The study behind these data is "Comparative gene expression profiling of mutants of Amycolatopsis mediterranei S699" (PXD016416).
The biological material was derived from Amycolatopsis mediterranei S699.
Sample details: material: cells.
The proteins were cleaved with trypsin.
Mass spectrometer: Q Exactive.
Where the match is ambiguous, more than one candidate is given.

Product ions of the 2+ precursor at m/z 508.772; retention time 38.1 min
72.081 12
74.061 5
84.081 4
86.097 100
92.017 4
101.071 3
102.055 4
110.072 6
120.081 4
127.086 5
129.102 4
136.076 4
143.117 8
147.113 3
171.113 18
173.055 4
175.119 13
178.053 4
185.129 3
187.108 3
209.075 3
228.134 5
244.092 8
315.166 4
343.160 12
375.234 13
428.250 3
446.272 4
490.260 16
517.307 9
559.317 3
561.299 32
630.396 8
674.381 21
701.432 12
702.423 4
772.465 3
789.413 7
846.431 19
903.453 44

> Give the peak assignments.
86.097 -> imm(L/I) | 143.117 -> a2 | 171.113 -> b2 | 173.055 -> internal GD | 175.119 -> y1 | 185.129 -> internal LA | 228.134 -> b3 | 315.166 -> a4 | 343.160 -> b4 | 375.234 -> y3 | 490.260 -> y4 | 561.299 -> y5 | 674.381 -> y6 | 789.413 -> y7 | 846.431 -> y8 | 903.453 -> y9

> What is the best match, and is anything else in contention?
LGGDLADSLR - 0.99